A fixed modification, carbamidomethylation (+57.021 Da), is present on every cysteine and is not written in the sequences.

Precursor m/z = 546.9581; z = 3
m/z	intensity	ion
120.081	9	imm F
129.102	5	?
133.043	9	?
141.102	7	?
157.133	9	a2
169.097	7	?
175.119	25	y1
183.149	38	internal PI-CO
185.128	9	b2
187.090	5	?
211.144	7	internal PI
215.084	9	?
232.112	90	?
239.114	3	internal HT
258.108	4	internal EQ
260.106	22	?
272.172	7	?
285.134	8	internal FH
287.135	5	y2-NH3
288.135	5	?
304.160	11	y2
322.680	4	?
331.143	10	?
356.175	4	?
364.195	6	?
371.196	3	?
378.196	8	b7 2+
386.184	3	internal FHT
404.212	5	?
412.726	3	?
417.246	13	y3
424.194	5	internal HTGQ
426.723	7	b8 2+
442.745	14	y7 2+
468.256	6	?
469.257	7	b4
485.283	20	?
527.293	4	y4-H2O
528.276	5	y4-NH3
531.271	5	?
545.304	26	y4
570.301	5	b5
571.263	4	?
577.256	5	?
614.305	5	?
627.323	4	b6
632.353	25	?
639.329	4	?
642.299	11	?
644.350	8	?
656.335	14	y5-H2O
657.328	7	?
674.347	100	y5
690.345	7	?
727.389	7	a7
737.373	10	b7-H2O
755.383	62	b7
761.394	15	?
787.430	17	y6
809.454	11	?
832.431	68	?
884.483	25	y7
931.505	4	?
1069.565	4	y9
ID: IAFHTGQPIEQIER 99%
Modifications: none; Calculated monoisotopic mass: 1637.8526 Da; Mass error: -0.1 ppm; Share of listed intensity explained: 53%; Cleavages seen: 11 of 13; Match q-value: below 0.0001; Protein match: ATP-dependent Clp protease proteolytic subunit (clpP, Q0RPH3); Protein positions: 164-177

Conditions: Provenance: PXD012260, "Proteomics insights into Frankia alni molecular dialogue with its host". Sample origin: Frankia alni ACN14a. Sample details: strain: ACN14a. The proteins had been digested by trypsin. Mass spectrometer: Q Exactive.